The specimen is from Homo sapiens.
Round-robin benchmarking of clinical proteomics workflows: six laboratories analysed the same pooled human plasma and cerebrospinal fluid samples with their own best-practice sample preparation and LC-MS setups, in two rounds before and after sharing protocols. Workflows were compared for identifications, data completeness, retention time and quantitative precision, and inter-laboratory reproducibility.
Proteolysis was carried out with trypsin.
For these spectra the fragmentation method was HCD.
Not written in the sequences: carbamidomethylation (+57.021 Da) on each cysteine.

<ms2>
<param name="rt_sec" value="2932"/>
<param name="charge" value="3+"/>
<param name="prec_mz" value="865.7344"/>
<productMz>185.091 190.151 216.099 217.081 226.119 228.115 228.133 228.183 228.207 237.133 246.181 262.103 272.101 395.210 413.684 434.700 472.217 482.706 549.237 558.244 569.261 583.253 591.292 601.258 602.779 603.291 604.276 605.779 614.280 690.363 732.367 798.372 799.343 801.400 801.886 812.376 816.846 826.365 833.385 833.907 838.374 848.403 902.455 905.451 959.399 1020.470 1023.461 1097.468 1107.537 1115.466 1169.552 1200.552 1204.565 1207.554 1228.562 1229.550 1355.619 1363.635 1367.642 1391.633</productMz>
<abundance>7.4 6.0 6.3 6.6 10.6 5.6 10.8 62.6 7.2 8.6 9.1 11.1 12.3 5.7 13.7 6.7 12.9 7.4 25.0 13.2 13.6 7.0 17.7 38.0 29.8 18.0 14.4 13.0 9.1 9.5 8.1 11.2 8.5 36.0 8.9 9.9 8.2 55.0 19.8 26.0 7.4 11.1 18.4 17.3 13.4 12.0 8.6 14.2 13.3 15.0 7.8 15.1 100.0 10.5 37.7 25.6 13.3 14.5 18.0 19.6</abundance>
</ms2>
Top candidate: ERADEPQW[Oxidation]SLYPSDSQVSEEVK
Confidence: 75%
Close rivals: something unlisted (prob. 25%)
Observed mass: 2594.181 Da
Peak assignments:
- y2, 246.181
- y5, 591.292
- y6, 690.363
- y8, 905.451
- y9, 1020.470
- y10, 1107.537
- y11, 1204.565
- y11²⁺, 602.779
- y12, 1367.642
- b4, 472.217
- b5, 601.258
- b7, 826.365
- b7²⁺, 413.684
- b9, 1115.466
- b9²⁺, 558.244
- b10, 1228.562
- b11, 1391.633
- y7-NH3, 801.400
- b5-H2O, 583.253
- b9-H2O, 1097.468
- b9-H2O²⁺, 549.237
- b10-H2O²⁺, 605.779
- a7, 798.372
- int(PS), 185.091
- int(SQ), 216.099
- int(SE), 217.081
- int(PQ), 226.119
- int(QV), 228.133
- int(PSDSQV), 614.280